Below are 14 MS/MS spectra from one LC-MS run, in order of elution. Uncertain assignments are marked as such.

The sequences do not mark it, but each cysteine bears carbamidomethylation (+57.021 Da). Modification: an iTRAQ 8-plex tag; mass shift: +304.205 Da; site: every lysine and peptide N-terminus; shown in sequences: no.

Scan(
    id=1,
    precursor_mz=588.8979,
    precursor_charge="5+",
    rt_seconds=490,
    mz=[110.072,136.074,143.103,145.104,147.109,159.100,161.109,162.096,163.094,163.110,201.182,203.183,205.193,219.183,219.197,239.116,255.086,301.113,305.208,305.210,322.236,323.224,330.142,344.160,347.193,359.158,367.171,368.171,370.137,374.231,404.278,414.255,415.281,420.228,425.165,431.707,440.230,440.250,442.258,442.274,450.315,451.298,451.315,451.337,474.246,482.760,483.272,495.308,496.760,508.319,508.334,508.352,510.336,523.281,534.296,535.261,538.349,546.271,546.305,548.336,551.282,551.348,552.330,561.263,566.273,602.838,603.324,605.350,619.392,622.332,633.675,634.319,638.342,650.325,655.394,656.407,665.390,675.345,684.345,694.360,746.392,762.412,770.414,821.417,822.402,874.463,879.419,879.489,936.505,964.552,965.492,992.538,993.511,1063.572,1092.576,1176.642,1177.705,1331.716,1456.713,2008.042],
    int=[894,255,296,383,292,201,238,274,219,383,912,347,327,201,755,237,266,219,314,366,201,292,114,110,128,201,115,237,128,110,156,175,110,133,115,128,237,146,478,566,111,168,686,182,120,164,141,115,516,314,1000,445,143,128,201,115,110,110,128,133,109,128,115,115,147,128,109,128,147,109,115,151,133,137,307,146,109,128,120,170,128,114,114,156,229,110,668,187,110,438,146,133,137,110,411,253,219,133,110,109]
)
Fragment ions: 110.07 (imm. H) | 301.11 (int(NEG)) | 305.21 (cleaved tag) | 347.19 (b3++) | 367.17 (int(THQ)) | 420.23 (y5-H2O++) | 431.71 (b5-NH3++) | 440.23 (b5++) | 442.27 (b1) | 451.32 (y1) | 496.76 (b6++) | 508.33 (y2) | 546.31 (b7++) | 551.35 (a2) | 602.84 (b8++) | 638.34 (b9++) | 655.39 (y3) | 656.41 (y3 isotope) | 665.39 (a3) | 675.35 (b3-H2O) | 762.41 (b18+++) | 770.41 (y4) | 821.42 (b12++) | 822.40 (b4) | 879.42 (b5) | 965.49 (y15-H2O++) | 992.54 (b6) | 2008.04 (b15-H2O)
Plausible peptides:
#1 HHNEGIVLATHQQQQGSDFGK isolated at M+1	70%
#2 HHNEGIVLATHQQQ(deam)QGSDFGK	10%
#3 HHNEGIVLATHQQQQ(deam)GSDFGK	10%
#4 HHNEGIVLATHQQ(deam)QQGSDFGK	10%
The extra dalton could be deamidation or an isotope peak.

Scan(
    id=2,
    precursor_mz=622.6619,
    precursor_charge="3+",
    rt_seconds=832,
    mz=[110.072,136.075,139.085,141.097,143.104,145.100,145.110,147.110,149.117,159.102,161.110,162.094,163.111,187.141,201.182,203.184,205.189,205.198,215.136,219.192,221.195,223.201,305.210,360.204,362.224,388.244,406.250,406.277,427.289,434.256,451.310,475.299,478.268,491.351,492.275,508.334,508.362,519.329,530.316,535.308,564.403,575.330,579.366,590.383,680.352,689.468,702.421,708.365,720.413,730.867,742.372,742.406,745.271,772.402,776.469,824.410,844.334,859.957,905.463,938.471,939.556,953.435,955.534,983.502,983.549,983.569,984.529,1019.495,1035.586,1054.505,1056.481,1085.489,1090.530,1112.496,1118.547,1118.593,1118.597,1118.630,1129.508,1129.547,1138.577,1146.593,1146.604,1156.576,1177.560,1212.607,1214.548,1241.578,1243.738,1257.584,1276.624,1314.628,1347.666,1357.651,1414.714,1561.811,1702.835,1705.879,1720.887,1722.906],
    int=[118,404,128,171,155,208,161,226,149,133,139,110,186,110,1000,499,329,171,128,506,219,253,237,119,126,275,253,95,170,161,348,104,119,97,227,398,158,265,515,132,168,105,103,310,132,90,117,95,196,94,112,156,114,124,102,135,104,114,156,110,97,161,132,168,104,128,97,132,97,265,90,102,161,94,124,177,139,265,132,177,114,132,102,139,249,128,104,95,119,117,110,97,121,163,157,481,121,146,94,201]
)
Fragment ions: 136.08 (imm. Y) | 305.21 (cleaved tag) | 406.25 (b1) | 451.31 (y1) | 491.35 (a2) | 508.33 (y2) | 519.33 (b2) | 590.38 (b3) | 730.87 (y11++) | 742.41 (y4) | 776.47 (b5) | 905.46 (y5) | 1019.50 (y6) | 1090.53 (y7) | 1177.56 (y8) | 1276.62 (y9) | 1347.67 (y10)
Plausible peptides:
#1 TLAVSANYPDGK, carrying a sodium ion in place of a proton (+21.982 Da) at an undetermined site	90%

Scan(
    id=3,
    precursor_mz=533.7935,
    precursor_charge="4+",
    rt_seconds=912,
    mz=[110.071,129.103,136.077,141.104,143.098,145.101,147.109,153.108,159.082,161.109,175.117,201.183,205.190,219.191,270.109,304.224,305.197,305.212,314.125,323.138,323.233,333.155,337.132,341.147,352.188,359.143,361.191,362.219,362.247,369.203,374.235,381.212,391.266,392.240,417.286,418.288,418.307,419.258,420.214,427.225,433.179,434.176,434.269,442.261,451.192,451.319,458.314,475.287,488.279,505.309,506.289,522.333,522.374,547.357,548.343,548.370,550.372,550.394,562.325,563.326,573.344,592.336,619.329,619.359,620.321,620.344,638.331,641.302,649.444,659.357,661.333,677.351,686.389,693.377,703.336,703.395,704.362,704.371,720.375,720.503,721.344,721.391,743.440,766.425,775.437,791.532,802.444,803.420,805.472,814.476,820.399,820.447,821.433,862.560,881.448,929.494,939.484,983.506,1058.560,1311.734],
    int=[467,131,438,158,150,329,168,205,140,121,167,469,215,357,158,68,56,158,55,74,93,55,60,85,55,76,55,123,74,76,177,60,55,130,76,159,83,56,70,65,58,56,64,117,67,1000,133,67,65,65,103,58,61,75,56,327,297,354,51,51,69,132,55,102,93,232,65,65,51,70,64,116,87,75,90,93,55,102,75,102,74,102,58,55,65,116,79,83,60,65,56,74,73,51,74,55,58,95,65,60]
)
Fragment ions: 136.08 (imm. Y) | 305.21 (cleaved tag) | 392.24 (b1) | 451.32 (y1) | 488.28 (b2-H2O) | 506.29 (b2) | 550.39 (y2) | 592.34 (a3) | 620.32 (b3) | 693.38 (a4) | 703.40 (b4-H2O) | 704.36 (b4-NH3) | 720.50 (y4) | 721.39 (b4) | 791.53 (y5) | 802.44 (b5-H2O) | 803.42 (b5-NH3) | 820.45 (b5) | 862.56 (y6) | 983.51 (b6) | 1311.73 (y10)
Plausible peptides:
#1 SNNTVYNATAAGIVK isolated at M+1	85%
#2 SNNTVYN(deam)ATAAGIVK	10%
The extra dalton could be deamidation or an isotope peak.
Formula: C79[13C]14H155N25[15N]2O29
Theoretical neutral mass: 2130.1894 Da
Share of listed intensity explained: 29%
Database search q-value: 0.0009

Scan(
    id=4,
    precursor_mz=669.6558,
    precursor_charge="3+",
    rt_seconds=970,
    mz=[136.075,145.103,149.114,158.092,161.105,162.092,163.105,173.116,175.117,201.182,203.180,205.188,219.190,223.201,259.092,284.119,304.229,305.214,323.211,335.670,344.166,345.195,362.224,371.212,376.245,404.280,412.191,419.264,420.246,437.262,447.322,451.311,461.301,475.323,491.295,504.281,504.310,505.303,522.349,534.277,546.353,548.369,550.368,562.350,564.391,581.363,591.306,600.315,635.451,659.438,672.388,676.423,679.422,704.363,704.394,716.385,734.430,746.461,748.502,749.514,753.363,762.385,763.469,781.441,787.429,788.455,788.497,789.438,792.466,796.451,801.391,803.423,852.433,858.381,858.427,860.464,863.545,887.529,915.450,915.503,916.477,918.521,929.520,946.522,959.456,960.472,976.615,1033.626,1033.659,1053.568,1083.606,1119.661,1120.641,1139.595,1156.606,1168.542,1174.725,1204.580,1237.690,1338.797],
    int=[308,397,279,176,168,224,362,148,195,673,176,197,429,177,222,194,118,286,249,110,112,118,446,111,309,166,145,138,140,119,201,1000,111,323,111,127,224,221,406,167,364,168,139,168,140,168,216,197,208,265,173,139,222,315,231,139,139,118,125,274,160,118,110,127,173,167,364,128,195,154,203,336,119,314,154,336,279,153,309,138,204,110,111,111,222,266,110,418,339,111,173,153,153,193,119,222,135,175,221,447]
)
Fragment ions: 136.08 (imm. Y) | 158.09 (y1-NH3) | 175.12 (y1) | 305.21 (cleaved tag) | 419.26 (b1) | 437.26 (y3) | 534.28 (b2) | 591.31 (b3) | 600.32 (y4) | 704.39 (b4) | 801.39 (y6) | 858.43 (y7) | 860.46 (b6) | 929.52 (b7-H2O) | 959.46 (y8) | 960.47 (y8 isotope) | 1204.58 (y11)
Plausible peptides:
#1 NN(deam)GIVGSTTGSNYYVR	65%
#2 N(deam)NGIVGSTTGSNYYVR	25%
The doubt is over which residue is modified.

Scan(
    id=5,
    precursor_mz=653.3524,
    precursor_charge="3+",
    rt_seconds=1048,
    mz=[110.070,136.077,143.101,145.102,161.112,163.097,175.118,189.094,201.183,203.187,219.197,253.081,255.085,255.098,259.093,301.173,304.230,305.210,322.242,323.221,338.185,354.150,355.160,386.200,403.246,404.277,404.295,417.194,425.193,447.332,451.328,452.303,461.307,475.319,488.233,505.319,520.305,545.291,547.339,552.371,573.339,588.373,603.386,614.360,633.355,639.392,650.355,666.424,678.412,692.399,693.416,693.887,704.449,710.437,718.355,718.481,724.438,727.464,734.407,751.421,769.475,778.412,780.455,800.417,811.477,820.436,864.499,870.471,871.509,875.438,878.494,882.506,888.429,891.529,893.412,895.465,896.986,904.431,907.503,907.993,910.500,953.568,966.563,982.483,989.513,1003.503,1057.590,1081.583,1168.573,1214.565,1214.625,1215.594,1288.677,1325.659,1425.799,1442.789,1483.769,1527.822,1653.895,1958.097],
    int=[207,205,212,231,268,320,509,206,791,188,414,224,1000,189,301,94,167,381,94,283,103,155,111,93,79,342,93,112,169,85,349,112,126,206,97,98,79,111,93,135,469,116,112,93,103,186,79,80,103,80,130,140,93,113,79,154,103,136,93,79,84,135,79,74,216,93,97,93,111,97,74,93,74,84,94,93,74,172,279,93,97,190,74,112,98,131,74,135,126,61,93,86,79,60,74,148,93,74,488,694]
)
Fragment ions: 175.12 (y1) | 305.21 (cleaved tag) | 386.20 (y3-NH3) | 404.28 (b1) | 447.33 (a2) | 475.32 (b2) | 573.34 (y5) | 693.42 (b10++) | 727.46 (b4-NH3) | 778.41 (b12++) | 904.43 (y8) | 1003.50 (y9) | 1214.63 (y11) | 1425.80 (b11-NH3) | 1442.79 (b11) | 1483.77 (y13) | 1958.10 (parent)
Plausible peptides:
#1 VALRPNVSEN(deam)GLVER	98%
Formula: C77[13C]7H144N25[15N]O27
Theoretical neutral mass: 1957.0899 Da
Share of listed intensity explained: 23%
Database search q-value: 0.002

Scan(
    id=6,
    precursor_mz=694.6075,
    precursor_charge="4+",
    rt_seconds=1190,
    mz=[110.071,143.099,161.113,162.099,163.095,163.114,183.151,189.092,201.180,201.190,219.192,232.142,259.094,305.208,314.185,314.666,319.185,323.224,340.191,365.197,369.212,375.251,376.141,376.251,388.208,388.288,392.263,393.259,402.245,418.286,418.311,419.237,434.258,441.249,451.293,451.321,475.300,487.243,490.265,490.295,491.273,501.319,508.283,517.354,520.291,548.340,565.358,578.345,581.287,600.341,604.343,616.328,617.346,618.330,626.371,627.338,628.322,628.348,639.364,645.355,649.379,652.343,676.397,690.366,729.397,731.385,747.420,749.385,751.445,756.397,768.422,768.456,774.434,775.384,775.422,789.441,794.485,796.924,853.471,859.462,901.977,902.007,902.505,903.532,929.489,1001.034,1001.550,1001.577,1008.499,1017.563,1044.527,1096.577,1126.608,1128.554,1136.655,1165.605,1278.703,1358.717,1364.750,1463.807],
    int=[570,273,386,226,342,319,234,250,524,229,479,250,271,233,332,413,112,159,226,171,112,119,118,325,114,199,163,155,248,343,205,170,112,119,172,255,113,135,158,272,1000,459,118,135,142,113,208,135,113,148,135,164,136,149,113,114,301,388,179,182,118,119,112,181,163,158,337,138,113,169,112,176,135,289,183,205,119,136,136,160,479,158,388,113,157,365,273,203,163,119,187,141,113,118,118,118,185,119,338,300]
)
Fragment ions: 110.07 (imm. H) | 232.14 (y2) | 314.19 (y3-NH3) | 314.67 (b3++) | 340.19 (int(PLE)) | 376.25 (b1) | 388.21 (b4++) | 402.25 (y4) | 487.24 (b6++) | 491.27 (b2) | 501.32 (y5) | 600.34 (a3) | 616.33 (y6) | 628.35 (b3) | 639.36 (y9++) | 690.37 (parent-NH3++++) | 731.39 (y7) | 747.42 (a4) | 775.42 (b4) | 796.92 (y12++) | 853.47 (y13++) | 902.01 (y14++) | 1001.03 (y16++) | 1001.55 (y16++ isotope) | 1165.61 (b8-H2O) | 1364.75 (y10) | 1463.81 (y11)
Plausible peptides:
#1 AN(deam)HFPTPLEVSNKDDVAVGR	98%
Formula: C108[13C]14H195N33[15N]2O38
Theoretical neutral mass: 2774.4813 Da
Share of listed intensity explained: 36%
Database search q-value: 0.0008

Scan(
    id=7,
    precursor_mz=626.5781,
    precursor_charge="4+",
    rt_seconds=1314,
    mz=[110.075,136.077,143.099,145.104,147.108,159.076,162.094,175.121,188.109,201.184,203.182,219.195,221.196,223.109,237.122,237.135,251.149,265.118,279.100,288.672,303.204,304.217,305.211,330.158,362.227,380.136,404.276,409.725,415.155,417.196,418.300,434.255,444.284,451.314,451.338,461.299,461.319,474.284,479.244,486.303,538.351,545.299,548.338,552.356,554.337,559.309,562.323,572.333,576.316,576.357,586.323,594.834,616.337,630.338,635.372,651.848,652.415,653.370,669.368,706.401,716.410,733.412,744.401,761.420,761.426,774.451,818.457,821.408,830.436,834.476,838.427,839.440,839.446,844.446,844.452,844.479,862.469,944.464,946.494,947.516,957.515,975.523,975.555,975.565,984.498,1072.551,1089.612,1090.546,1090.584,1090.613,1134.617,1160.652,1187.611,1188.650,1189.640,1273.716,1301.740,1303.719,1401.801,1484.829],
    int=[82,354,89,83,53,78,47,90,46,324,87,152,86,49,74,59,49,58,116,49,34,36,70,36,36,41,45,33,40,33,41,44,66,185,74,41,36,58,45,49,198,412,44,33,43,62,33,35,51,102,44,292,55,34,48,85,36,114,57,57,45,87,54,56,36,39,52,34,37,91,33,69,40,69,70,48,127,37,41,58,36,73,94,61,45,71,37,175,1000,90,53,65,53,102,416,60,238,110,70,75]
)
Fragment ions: 136.08 (imm. Y) | 288.67 (b2++) | 305.21 (cleaved tag) | 451.31 (y1) | 461.32 (b1) | 538.35 (y2) | 545.30 (b7++) | 548.34 (a2) | 559.31 (b2-NH3) | 576.36 (b2) | 586.32 (b8-NH3++) | 594.83 (b8++) | 616.34 (b3-NH3) | 635.37 (y3-H2O) | 653.37 (y3) | 706.40 (y4-H2O) | 744.40 (b4-NH3) | 761.42 (b4) | 821.41 (y5-H2O) | 834.48 (a5) | 839.44 (y5) | 844.45 (b5-H2O) | 862.47 (b5) | 957.52 (b6-H2O) | 975.56 (b6) | 984.50 (y6-H2O) | 1072.55 (b7-NH3) | 1089.61 (b7) | 1160.65 (a8) | 1188.65 (b8) | 1301.74 (b9) | 1484.83 (b11-NH3)
Plausible peptides:
#1 RDGQTLNVLVTYDAN(deam)SK	65%
#2 RDGQTLNVLVTYDANSK isolated at M+1	20%
The extra dalton could be deamidation or an isotope peak.

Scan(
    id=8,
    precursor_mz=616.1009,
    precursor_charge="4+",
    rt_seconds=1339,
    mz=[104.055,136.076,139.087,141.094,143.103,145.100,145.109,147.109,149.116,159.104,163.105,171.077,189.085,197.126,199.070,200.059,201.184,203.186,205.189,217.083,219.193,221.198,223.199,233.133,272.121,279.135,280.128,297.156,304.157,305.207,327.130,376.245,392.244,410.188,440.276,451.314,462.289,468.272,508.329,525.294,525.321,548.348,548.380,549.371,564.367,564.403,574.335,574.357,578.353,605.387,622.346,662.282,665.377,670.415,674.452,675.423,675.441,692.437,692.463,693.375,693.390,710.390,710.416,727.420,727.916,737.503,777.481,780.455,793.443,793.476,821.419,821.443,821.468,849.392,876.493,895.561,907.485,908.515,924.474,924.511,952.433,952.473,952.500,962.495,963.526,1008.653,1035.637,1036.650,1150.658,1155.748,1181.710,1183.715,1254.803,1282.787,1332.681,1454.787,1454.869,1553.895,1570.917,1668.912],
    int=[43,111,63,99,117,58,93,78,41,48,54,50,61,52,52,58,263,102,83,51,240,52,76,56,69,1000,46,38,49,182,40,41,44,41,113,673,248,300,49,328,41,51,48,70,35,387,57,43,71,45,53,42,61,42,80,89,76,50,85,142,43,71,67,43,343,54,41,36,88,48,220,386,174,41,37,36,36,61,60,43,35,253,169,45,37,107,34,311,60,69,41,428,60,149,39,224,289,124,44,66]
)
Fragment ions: 272.12 (int(VGD)) | 305.21 (cleaved tag) | 451.31 (y1) | 462.29 (b3++) | 564.40 (y2) | 670.42 (b7++) | 674.45 (y3-H2O) | 675.44 (y3-NH3) | 692.46 (y3) | 727.92 (b8++) | 737.50 (b1) | 777.48 (b9++) | 793.48 (y4) | 876.49 (b11-H2O++) | 895.56 (a3) | 908.52 (y5) | 1008.65 (a4) | 1036.65 (b4) | 1183.72 (b5) | 1254.80 (a6) | 1282.79 (b6) | 1454.87 (b8) | 1553.90 (b9) | 1668.91 (b10)
Plausible peptides:
#1 KGELFVGDVN(deam)TQLK	80%
#2 KGELFVGDVNTQLK isolated at M+1	15%
The extra dalton could be deamidation or an isotope peak.

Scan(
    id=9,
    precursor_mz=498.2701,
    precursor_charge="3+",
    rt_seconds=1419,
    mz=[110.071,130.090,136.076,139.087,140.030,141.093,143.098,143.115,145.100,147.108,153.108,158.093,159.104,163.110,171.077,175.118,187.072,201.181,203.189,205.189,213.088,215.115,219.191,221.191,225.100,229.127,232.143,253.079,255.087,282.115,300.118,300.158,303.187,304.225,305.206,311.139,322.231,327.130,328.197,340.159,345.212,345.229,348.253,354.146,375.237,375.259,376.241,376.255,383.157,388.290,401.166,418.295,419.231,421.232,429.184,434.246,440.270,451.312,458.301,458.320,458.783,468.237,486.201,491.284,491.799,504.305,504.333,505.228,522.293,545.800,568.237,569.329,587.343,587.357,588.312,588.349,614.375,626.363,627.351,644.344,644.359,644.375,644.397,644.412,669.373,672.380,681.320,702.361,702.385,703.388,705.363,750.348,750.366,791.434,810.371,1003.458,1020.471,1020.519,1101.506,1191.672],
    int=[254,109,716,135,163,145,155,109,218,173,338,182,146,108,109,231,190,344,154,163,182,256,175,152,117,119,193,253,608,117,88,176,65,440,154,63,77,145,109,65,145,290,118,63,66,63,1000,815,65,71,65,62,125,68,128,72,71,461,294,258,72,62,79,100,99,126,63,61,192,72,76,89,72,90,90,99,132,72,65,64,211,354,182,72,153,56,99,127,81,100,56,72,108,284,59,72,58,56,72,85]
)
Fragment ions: 158.09 (y1-NH3) | 175.12 (y1) | 215.12 (y2-NH3) | 232.14 (y2) | 300.16 (int(GEI)) | 328.20 (y3-NH3) | 345.23 (y3) | 348.25 (a1) | 376.26 (b1) | 458.30 (y4) | 569.33 (b3-H2O) | 587.34 (b3) | 587.36 (y5) | 588.35 (b3 isotope) | 626.36 (y6-H2O) | 627.35 (y6-NH3) | 644.38 (y6) | 791.43 (y7)
Plausible peptides:
#1 APNNFGEIIGR isolated at M+1	40%
#2 APNN(deam)FGEIIGR	30%
#3 APN(deam)NFGEIIGR	15%

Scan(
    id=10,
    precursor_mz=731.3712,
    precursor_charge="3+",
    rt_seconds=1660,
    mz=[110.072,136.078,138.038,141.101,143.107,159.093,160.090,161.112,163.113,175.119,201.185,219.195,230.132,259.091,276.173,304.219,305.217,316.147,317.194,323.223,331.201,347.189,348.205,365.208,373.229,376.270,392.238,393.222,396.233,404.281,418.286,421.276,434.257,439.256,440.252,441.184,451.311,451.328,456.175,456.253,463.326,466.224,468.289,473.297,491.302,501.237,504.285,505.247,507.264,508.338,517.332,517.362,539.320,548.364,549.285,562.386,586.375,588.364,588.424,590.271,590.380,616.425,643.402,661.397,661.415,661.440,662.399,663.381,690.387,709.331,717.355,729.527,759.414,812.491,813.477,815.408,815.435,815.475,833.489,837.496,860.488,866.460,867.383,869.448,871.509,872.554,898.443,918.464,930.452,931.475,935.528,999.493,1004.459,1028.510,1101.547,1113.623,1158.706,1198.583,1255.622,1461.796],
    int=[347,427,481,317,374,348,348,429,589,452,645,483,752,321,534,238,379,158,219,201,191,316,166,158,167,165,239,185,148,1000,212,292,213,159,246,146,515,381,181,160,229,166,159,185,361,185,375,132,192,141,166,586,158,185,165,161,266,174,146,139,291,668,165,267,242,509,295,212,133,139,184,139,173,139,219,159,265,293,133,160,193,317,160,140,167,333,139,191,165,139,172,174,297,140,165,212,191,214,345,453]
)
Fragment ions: 175.12 (y1) | 276.17 (y2) | 305.22 (cleaved tag) | 392.24 (b1) | 463.33 (a2) | 473.30 (b2-H2O) | 491.30 (b2) | 504.29 (y4) | 562.39 (a3) | 590.38 (b3) | 643.40 (b4-H2O) | 661.42 (b4) | 1004.46 (y9)
Plausible peptides:
#1 SVVAPLIDSSSNPDLDTR isolated at M+2	80%
#2 another sequence or form	20%

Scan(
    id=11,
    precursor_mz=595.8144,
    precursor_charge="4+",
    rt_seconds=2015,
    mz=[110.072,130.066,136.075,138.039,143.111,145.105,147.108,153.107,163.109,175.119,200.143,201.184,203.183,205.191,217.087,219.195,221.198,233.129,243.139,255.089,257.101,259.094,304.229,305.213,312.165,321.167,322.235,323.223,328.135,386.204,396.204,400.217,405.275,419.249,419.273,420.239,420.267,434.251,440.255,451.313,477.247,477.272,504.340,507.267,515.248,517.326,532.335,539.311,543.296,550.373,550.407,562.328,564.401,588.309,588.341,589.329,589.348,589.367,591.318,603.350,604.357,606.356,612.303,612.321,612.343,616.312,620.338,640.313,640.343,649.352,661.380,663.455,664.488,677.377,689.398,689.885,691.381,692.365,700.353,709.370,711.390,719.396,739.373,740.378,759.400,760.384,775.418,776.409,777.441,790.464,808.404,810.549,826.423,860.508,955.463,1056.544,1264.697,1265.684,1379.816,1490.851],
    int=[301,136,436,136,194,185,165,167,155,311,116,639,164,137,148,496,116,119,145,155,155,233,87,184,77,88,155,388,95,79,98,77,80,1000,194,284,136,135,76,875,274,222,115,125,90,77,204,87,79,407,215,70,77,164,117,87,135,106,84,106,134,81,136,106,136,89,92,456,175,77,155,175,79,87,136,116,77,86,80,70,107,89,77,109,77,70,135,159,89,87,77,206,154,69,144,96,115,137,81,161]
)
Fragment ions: 136.08 (imm. Y) | 305.21 (cleaved tag) | 400.22 (int(ATNI)) | 420.24 (b1) | 451.31 (y1) | 477.27 (b2) | 550.37 (y2) | 591.32 (parent-NH3++++) | 612.32 (a3) | 640.31 (b3) | 663.46 (y3) | 711.39 (a4) | 739.37 (b4) | 740.38 (b4 isotope) | 777.44 (y11++) | 808.40 (b5-H2O) | 810.55 (y4) | 826.42 (b5) | 955.46 (b6) | 1056.54 (b7)
Plausible peptides:
#1 DGYVSETNATNIFIVK isolated at M+1	45%
#2 DGYVSETNATN(deam)IFIVK	25%
#3 DGYVSETN(deam)ATNIFIVK	25%
The extra dalton could be deamidation or an isotope peak.

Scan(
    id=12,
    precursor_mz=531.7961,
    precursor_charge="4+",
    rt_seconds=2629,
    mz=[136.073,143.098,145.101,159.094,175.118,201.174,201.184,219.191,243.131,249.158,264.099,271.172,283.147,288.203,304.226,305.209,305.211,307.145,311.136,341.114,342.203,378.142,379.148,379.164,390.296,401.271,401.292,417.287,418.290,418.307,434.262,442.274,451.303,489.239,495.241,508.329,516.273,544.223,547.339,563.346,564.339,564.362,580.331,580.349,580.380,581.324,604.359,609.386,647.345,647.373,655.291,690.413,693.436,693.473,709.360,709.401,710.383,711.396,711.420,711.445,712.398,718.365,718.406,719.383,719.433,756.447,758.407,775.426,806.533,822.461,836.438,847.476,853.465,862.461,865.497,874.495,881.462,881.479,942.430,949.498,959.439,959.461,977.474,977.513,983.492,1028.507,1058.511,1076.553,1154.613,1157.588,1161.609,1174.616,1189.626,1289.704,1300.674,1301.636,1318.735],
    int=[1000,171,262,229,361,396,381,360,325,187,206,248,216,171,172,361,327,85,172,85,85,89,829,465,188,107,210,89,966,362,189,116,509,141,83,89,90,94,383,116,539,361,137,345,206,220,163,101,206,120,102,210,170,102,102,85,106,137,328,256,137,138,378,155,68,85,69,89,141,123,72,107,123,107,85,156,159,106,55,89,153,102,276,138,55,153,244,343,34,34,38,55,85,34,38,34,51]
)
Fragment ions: 305.21 (cleaved tag) | 342.20 (int(VLE)) | 390.30 (a1) | 418.29 (b1) | 451.30 (y1) | 563.35 (y2-NH3) | 580.35 (y2) | 647.37 (b3) | 693.44 (y3) | 758.41 (b4-NH3) | 775.43 (b4) | 806.53 (y4) | 862.46 (b5) | 959.46 (b6-H2O) | 977.47 (b6) | 1058.51 (b7-H2O) | 1076.55 (b7) | 1189.63 (b8) | 1300.67 (b9-H2O) | 1301.64 (b9-NH3)
Plausible peptides:
#1 LNN(deam)QSDVLELLEK	55%
#2 LN(deam)NQSDVLELLEK	40%
The doubt is over which residue is modified.

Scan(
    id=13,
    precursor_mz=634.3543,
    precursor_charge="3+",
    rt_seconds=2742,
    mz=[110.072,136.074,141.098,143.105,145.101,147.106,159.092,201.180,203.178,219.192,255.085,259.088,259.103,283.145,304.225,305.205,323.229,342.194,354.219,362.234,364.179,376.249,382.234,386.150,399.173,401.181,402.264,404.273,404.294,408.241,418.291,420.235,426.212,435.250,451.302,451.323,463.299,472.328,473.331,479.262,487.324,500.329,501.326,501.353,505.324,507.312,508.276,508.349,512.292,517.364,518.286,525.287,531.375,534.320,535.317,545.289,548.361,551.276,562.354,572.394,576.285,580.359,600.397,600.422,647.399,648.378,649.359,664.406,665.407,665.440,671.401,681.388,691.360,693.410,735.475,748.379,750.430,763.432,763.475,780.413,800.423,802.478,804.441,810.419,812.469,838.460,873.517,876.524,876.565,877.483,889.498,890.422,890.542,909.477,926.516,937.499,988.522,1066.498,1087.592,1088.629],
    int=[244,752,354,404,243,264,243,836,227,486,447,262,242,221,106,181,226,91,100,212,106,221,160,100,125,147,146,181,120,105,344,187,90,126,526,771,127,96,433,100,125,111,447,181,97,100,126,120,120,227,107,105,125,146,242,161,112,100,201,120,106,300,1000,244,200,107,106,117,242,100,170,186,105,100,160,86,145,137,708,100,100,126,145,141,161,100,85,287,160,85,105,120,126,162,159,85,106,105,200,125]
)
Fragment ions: 136.07 (imm. Y) | 402.26 (b1) | 451.32 (y1) | 473.33 (a2) | 501.33 (b2) | 562.35 (y2-H2O) | 572.39 (a3) | 580.36 (y2) | 600.40 (b3) | 664.41 (y3-NH3) | 681.39 (y3) | 735.48 (a4) | 750.43 (y10++) | 763.48 (b4) | 812.47 (y4) | 876.57 (b5) | 909.48 (y5-NH3) | 926.52 (y5)
Plausible peptides:
#1 PVVYLVNMTEK	99%
Formula: C73[13C]14H145N19[15N]2O23S
Theoretical neutral mass: 1900.0953 Da
Share of listed intensity explained: 30%
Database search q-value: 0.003

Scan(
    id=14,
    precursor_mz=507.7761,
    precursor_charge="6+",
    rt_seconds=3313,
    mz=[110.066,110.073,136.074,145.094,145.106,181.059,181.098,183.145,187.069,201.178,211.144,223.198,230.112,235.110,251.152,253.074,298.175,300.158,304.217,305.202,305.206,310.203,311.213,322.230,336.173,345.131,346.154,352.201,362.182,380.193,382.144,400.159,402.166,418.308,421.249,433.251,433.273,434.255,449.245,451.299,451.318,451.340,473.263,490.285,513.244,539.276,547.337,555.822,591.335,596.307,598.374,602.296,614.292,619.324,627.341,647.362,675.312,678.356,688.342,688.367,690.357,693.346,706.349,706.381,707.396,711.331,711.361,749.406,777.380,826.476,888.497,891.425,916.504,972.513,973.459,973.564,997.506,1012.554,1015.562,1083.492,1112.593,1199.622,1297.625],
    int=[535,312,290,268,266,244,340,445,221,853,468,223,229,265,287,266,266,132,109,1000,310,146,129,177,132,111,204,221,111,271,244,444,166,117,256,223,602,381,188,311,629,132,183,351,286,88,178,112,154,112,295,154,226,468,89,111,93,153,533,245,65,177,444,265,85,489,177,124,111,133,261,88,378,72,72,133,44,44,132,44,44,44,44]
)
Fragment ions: 110.07 (imm. H) | 298.18 (int(SPL)) | 352.20 (int(TLH)) | 400.16 (int(HFD)) | 433.27 (b1) | 449.25 (int(PTLH)) | 451.32 (y1) | 473.26 (b2-NH3) | 490.29 (b2) | 513.24 (int(LHFD)) | 555.82 (y6++) | 591.34 (a3) | 598.37 (y2) | 602.30 (b3-NH3) | 619.32 (b3) | 688.37 (b4-H2O) | 706.38 (b4) | 707.40 (b4 isotope) | 826.48 (y4) | 888.50 (a6) | 916.50 (b6) | 973.56 (y5) | 1015.56 (b7)
Plausible peptides:
#1 QGESPLVLTQDFPTLHFDIFK isolated at M+1	95%
Formula: C128[13C]14H218N32[15N]2O39
Theoretical neutral mass: 3039.6531 Da
Share of listed intensity explained: 32%
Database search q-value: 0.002

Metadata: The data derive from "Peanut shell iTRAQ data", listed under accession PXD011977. The sample was obtained from Arachis hypogaea. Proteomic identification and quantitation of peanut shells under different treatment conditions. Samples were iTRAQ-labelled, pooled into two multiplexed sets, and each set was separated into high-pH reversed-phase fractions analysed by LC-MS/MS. The sample: run type: fraction series; material: shell; extract: high-pH reversed-phase peptide fraction; itraq channels: mixed treatment conditions. The proteins underwent trypsin digestion. The peptides were measured on TripleTOF 5600.